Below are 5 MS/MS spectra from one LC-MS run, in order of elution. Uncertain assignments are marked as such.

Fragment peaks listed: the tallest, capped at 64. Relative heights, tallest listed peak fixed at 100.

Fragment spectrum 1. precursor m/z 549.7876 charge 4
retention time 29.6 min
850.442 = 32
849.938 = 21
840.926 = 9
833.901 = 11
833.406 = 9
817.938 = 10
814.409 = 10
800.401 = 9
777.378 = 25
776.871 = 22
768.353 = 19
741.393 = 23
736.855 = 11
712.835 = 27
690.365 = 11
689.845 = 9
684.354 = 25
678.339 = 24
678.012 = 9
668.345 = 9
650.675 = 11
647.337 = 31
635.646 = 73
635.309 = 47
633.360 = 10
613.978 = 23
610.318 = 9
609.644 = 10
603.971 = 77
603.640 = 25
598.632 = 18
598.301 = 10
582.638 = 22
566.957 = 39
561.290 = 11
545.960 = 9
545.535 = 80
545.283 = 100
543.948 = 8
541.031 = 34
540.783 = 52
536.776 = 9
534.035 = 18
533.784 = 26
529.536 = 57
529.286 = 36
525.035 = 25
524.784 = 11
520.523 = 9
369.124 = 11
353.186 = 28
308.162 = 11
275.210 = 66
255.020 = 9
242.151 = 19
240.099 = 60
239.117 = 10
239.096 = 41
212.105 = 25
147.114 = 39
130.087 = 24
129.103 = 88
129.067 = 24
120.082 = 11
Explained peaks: y1 147.11 | y2 275.21 | y11^2 690.37 | y13^2 814.41 | y14^2 849.94 | y14^3 566.96 | y15^3 609.64 | y16^3 647.34 | y1-H2O 129.10 | y1-NH3 130.09 | y14-CH4SO^2 817.94 | y14-H2O^2 840.93 | b2-H2O 239.12 | b2-NH3 240.10 | b3-NH3 353.19 | p-CH4SO^4 533.78 | p-H2O^4 545.28 | p-NH3^4 545.54 | Imm-F 120.08 | p-CH4SO^4 M+1 534.04 | y14^2 M+1 850.44
Suggested sequence: QQLQAM(ox)TDKFSNLREDKK 0.90
Chemical formula: C92H154N28O32S
Protein match: Coiled-coil domain-containing protein 27 (CCDC27, Q2M243)
Location: 476-493
Observed mass: 2195.121 Da

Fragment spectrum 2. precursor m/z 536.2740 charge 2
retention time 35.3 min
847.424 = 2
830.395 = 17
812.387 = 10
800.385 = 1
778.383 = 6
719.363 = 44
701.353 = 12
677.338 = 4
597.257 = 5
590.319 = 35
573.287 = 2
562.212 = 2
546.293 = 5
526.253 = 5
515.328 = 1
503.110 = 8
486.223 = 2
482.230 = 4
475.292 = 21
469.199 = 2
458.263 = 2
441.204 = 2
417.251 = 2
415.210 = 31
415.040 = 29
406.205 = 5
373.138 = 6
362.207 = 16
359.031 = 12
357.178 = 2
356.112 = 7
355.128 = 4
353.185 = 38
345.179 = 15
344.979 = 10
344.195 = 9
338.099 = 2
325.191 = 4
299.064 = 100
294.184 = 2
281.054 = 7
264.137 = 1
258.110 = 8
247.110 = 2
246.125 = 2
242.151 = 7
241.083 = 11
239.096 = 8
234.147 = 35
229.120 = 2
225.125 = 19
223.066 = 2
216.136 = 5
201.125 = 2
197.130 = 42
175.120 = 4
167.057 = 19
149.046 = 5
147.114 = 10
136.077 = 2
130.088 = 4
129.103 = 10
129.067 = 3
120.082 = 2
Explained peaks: y1 147.11 | y2 234.15 | y3 362.21 | y4 475.29 | y5 590.32 | y6 719.36 | y7 847.42 | b2 225.13 | b3 353.19 | b4 482.23 | b5 597.26 | y1-H2O 129.10 | y1-NH3 130.09 | y2-H2O 216.14 | y3-H2O 344.20 | y3-NH3 345.18 | y4-NH3 458.26 | y5-NH3 573.29 | y6-H2O 701.35 | y7-NH3 830.40 | y7-H2O^2 415.21 | a2 197.13 | a3 325.19 | int. DL-CO 201.13 | int. DL 229.12 | int. LQ 242.15 | int. QE 258.11 | int. QED-H2O 355.13 | int. DLQ 357.18 | int. QED 373.14 | int. LQED 486.22
Suggested sequence: (pyro)-QLQEDLQSK 0.99
Chemical formula: C45H74N12O18
Protein match: Coiled-coil domain-containing protein 27 (CCDC27, Q2M243)
Location: 552-560
Observed mass: 1070.533 Da

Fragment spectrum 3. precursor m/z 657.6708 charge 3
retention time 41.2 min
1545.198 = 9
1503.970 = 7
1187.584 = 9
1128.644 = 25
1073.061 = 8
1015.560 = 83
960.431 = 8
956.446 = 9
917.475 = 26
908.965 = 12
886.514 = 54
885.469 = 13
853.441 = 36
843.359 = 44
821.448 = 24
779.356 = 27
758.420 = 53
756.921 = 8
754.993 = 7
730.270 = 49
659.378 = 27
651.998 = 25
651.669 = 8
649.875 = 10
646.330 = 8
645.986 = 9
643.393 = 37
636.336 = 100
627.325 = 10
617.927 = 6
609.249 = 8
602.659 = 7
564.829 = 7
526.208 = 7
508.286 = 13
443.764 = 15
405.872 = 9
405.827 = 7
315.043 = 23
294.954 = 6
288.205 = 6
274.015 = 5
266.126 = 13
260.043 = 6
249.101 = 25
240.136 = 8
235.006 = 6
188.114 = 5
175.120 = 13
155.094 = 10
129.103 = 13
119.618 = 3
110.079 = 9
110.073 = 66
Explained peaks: y1 175.12 | y2 288.21 | y5 643.39 | y6 758.42 | y7 886.51 | y7^2 443.76 | y8 1015.56 | y8^2 508.29 | y9 1128.64 | y9^2 564.83 | y11^2 649.88 | y14^2 853.44 | y15^2 917.48 | b2 266.13 | b4 526.21 | b6 730.27 | b7 843.36 | b8 956.45 | y15-CH4SO^2 885.47 | y15-NH3^2 908.97 | b2-NH3 249.10 | b5-CH4SO 609.25 | b7-CH4SO 779.36 | p-CH4SO^3 636.34 | p-H2O^3 651.67 | p-NH3^3 652.00 | Imm-H 110.07
Suggested sequence: HQEMM(ox)GLIEKDNQLLR 0.75; alternatively HQEM(ox)MGLIEKDNQLLR 0.25
Too few site-determining ions to place the modification firmly.
Protein match: Coiled-coil domain-containing protein 27 (CCDC27, Q2M243)
Location: 494-509
Observed mass: 1969.991 Da

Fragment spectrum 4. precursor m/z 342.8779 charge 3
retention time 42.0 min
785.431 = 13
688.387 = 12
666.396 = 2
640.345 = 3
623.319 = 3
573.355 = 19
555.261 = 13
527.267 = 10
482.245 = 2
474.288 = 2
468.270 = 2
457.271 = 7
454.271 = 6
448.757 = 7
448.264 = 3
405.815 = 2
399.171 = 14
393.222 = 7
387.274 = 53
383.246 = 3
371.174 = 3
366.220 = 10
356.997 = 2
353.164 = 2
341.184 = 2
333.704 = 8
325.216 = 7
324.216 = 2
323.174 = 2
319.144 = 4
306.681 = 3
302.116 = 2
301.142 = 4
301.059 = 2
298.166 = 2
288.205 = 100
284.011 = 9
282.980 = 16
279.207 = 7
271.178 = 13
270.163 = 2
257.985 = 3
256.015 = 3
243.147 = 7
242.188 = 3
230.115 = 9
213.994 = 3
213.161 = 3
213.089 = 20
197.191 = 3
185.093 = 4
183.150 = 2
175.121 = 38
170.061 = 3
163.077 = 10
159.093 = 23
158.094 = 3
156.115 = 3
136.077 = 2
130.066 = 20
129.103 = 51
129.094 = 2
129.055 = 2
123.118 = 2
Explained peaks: y1 175.12 | y2 288.21 | y3 387.27 | y4 573.36 | y5 688.39 | y6 785.43 | y6^2 393.22 | y7^2 457.27 | b2 242.19 | b4 454.27 | b5 640.35 | y1-NH3 158.09 | y2-NH3 271.18 | y7-H2O^2 448.26 | y7-NH3^2 448.76 | b5-NH3 623.32 | int. PD-CO 185.09 | int. PD 213.09 | int. VL 213.16 | int. DW 302.12 | int. KPD 341.18 | int. PDW 399.17 | int. KPDW 527.27 | Imm-W 159.09
Suggested sequence: LKPDWVLR 0.99
Chemical formula: C49H79N13O11
Protein match: Abnormal spindle-like microcephaly-associated protein (ASPM, Q8IZT6)
Location: 3445-3452
Observed mass: 1025.612 Da

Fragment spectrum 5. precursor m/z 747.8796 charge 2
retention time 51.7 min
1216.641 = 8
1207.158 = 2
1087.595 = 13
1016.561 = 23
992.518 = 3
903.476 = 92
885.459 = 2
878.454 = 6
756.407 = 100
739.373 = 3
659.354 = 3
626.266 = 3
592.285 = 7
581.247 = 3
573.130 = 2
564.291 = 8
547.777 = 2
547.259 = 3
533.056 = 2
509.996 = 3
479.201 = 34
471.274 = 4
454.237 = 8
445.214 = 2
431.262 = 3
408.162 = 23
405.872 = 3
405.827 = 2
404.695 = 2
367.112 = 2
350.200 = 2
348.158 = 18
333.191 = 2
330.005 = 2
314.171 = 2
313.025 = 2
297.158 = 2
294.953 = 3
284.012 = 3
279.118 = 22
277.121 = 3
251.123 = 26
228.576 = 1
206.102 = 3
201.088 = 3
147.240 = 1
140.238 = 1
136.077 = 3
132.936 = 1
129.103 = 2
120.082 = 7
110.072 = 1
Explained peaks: y4 471.27 | y6 659.35 | y7 756.41 | y8 903.48 | y9 1016.56 | y10 1087.60 | y11 1216.64 | b2 279.12 | b3 408.16 | b4 479.20 | b5 592.29 | y8-H2O 885.46 | a2 251.12 | a5 564.29 | p-NH3^2 739.37 | int. EA 201.09 | int. FE 277.12 | int. PQA 297.16 | int. EAI 314.17 | int. FEA 348.16 | Imm-F 120.08
Suggested sequence: MFEAIFPSTPQAR 0.99
Chemical formula: C68H103N17O19S
Protein match: Coiled-coil domain-containing protein 27 (CCDC27, Q2M243)
Location: 1-13
Observed mass: 1493.745 Da

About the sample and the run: Sample origin: Homo sapiens. Digested with trypsin. Fragment ions were generated by HCD.